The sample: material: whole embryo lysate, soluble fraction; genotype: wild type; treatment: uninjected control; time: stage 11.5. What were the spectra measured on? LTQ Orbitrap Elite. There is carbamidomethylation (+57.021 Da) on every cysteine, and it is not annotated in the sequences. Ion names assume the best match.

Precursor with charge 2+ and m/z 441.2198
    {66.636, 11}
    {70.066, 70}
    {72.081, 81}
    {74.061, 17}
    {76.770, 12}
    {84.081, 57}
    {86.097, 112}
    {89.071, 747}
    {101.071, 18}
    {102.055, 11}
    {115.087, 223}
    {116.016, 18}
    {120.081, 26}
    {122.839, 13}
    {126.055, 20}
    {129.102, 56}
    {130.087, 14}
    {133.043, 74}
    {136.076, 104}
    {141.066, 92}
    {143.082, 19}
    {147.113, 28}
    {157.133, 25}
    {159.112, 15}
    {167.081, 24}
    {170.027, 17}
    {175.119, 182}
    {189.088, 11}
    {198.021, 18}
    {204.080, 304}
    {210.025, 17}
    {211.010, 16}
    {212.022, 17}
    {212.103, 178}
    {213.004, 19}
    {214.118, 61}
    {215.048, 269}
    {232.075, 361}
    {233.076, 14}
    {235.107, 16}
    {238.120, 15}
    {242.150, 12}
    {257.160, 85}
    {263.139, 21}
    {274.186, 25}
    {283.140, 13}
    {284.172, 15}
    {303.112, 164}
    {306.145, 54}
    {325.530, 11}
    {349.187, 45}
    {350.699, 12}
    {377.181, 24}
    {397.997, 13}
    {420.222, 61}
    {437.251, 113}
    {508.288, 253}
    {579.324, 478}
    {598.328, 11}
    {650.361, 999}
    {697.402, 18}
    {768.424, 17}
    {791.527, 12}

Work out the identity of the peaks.
y1 +R at 175.119, y2 +V at 274.186, y3 +Y at 437.251, y4 +A at 508.288, y5 +A at 579.324, y6 +A at 650.361, b2 +AC at 232.075, b3 +A at 303.112, y2-NH3 at 257.160, y3-NH3 at 420.222, a2 at 204.080, internal AA-CO at 115.087, internal AA at 143.082, internal AAA at 214.118, internal AY at 235.107, internal YV at 263.139, internal AAY at 306.145, internal AAAY at 377.181, imm(V) at 72.081, imm(C(cam)) at 133.043, imm(Y) at 136.076, b2 isotope at 233.076

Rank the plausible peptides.
ACAAAYVR (confident, 99%)

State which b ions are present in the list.
b2 and b3.

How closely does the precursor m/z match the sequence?
Expected m/z 441.2185; deviation +2.9 ppm.

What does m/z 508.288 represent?
The signal at m/z 508.288 corresponds to y4, namely the last 4 residues (AYVR), charge 1+.